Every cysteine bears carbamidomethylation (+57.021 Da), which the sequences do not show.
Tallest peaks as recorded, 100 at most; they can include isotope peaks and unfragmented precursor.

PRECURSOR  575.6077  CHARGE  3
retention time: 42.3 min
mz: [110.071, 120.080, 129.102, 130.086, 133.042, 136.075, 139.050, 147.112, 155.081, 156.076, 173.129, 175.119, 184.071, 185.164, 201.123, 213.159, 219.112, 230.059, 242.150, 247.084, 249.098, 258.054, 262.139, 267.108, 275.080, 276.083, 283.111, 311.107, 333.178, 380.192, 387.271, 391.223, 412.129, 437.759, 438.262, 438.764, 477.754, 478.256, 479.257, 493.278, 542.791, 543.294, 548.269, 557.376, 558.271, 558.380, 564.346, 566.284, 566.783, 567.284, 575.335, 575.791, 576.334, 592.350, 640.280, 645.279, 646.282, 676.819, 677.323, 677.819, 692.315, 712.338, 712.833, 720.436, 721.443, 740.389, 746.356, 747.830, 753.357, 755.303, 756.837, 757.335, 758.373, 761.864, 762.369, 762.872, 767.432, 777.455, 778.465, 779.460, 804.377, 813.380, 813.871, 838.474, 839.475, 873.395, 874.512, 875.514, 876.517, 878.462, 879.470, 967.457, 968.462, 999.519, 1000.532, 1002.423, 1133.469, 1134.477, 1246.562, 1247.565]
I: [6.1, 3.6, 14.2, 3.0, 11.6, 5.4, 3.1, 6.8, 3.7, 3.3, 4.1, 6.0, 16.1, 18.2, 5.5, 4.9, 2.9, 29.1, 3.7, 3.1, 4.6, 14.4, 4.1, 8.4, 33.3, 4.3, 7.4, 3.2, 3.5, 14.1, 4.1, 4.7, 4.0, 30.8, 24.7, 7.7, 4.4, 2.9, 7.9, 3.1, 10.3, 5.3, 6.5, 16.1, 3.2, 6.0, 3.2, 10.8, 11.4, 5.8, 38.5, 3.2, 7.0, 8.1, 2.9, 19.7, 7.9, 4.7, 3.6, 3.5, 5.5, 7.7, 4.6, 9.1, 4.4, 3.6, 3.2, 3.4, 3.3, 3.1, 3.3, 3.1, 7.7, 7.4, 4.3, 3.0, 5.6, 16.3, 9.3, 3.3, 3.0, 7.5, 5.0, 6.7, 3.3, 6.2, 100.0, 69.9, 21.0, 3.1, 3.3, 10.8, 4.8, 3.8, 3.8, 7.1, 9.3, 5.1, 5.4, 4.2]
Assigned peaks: 110.071 [H immonium], 129.102 [y1-H2O], 130.086 [y1-NH3], 147.112 [y1], 185.164 [a2], 213.159 [b2], 262.139 [y2], 333.178 [y3], 380.192 [internal IEH], 479.257 [b4], 493.278 [internal IEHI], 548.269 [y5], 564.346 [a5], 592.350 [b5], 645.279 [y6], 646.282 [y6+i], 692.315 [y12²⁺], 747.830 [y13-H2O²⁺], 756.837 [y13²⁺], 757.335 [y13²⁺+i], 758.373 [y7], 804.377 [y14-H2O²⁺], 813.380 [y14²⁺], 873.395 [y8], 967.457 [b8], 968.462 [b8+i], 1002.423 [y9], 1133.469 [y10], 1134.477 [y10+i], 1246.562 [y11], 1247.565 [y11+i]
First choice: VIEHIMEDLD[Dehydrated]TNADK
Reliability: 85%
Competing matches: other 15%
Mods: dehydration on D10; Chemical formula: C73H117N19O27S; Calculated monoisotopic mass: 1723.8087 Da; Precursor mass error: -4.3 ppm; Cleavages seen: 13 of 14; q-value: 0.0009; Source protein: Protein S100-A9 (S100A9, P06702); Position in protein: 58-72; Order not fixed by the main ion series: T11-N12

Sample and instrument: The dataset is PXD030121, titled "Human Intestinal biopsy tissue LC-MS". The biological source of the sample is Homo sapiens. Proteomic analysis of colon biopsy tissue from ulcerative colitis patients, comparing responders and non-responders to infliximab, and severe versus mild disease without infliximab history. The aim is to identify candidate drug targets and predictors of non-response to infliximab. Sample details: material: colon biopsy tissue; clinical group: severe ulcerative colitis; treatment: none (no infliximab history). Proteins were proteolysed with trypsin. Mass spectrometer: Orbitrap Exploris 480. Fragmentation method: HCD.